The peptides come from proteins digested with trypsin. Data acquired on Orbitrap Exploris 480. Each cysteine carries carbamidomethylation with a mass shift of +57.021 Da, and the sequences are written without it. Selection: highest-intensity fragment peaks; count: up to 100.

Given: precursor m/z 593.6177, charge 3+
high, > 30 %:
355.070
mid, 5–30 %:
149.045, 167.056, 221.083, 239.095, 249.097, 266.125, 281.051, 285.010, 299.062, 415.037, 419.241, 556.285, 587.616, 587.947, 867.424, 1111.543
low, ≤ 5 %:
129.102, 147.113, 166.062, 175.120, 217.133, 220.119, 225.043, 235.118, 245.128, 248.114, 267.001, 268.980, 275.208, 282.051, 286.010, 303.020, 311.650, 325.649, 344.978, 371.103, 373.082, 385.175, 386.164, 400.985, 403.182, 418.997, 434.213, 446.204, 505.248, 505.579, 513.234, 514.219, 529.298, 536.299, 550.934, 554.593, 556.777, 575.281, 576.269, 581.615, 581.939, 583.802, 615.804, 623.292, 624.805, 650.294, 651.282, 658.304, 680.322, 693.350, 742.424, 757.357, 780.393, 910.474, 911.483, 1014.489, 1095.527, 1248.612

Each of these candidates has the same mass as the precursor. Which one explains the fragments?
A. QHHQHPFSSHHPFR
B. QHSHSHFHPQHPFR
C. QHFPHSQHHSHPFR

Chosen: A (QHHQHPFSSHHPFR). Looking at matched b and y ions, we get 14 for A, 4 for B and 5 for C.

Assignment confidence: 99%
Ion assignments:
  175.120 y1
  248.114 b2-H2O
  249.097 b2-NH3
  266.125 b2
  325.649 b5-H2O++
  385.175 b3-H2O
  386.164 b3-NH3
  403.182 b3
  419.241 y3
  434.213 y7++
  505.248 y12+++
  505.579 y12+++ 13C
  513.234 b4-H2O
  514.219 b4-NH3
  550.934 y13+++
  556.285 y9++
  587.616 precursor-H2O+++
  587.947 precursor-NH3+++
  615.804 y10-H2O++
  624.805 y10++
  650.294 b5-H2O
  651.282 b5-NH3
  680.322 y11-NH3++
  693.350 y5
  757.357 y12++
  780.393 y6
  867.424 y7
  1014.489 y8
  1111.543 y9
  1248.612 y10